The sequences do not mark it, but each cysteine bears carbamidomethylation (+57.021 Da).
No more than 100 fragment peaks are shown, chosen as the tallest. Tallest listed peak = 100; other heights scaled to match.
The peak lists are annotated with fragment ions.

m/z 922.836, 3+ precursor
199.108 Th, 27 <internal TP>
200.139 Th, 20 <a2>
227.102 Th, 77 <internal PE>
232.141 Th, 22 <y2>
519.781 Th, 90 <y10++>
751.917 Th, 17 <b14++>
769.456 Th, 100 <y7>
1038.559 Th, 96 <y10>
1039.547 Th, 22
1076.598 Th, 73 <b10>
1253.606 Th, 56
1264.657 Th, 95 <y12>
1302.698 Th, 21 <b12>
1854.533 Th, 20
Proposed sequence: NLLLLHLDGSPEVTPEPGDPVLLDGR - 60%
Precursor neutral mass: 2765.486 Da

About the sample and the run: Biological source: Amycolatopsis mediterranei S699. Sample conditions: material: cells. The proteins had been digested by trypsin. Instrument of acquisition: Q Exactive.